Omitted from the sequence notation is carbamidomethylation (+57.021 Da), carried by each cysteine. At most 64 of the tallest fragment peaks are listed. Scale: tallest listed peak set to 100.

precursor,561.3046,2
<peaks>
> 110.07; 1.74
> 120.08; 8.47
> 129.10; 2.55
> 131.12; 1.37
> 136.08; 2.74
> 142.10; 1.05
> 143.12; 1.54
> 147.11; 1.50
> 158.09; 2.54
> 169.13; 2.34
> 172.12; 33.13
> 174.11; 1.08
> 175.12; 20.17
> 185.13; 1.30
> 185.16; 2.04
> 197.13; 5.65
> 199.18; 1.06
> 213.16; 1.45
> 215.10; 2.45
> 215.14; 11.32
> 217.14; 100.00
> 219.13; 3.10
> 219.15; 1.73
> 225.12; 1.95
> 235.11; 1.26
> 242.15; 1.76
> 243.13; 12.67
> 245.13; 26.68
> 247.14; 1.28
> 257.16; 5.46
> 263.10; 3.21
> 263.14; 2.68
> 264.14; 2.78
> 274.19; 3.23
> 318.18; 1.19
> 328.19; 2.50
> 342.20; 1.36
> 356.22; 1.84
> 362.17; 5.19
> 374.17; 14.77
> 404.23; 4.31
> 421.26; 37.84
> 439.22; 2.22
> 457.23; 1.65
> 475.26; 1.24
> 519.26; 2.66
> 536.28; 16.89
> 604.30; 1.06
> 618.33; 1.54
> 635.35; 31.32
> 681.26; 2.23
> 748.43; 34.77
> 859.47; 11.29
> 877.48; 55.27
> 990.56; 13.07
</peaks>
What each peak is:
* 120.08 = Imm-F
* 158.09 = y1-NH3
* 175.12 = y1
* 185.16 = int IV-CO
* 213.16 = int IV
* 215.10 = int VD
* 215.14 = int LE-CO
* 217.14 = a2
* 219.15 = int FV-CO
* 225.12 = int LE-H2O
* 235.11 = int DF-CO
* 243.13 = int LE
* 245.13 = b2
* 247.14 = int FV
* 257.16 = y2-NH3
* 263.10 = int DF
* 274.19 = y2
* 318.18 = y5++
* 328.19 = int IVD
* 342.20 = int EIV
* 356.22 = int LEI
* 362.17 = int VDF
* 374.17 = b3
* 404.23 = y3-NH3
* 421.26 = y3
* 457.23 = int EIVD
* 475.26 = int IVDF
* 519.26 = y4-NH3
* 536.28 = y4
* 618.33 = y5-NH3
* 635.35 = y5
* 748.43 = y6
* 859.47 = y7-H2O
* 877.48 = y7
* 990.56 = y8
Proposed peptide: MLEIVDFVR
Confidence: 99%
PTMs: none
Chemical formula: C51H84N12O14S
Calculated monoisotopic mass: 1120.5951 Da
Error: -0.4 ppm
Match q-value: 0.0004
Observed mass: 1120.595 Da
Peptide ends: one end was not made by the enzyme

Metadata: The study's record names Spodoptera frugiperda and Trichoplusia ni. Recorded for this sample: strain: Sf21; material: cells; extract: tryptic peptides, high pH reversed-phase prefractionated; method: MaxQuant Andromeda peak list, HCD FTMS. Cleavage enzyme: trypsin. Processing: isotope clusters collapsed and converted to charge 1; other peaks left as measured.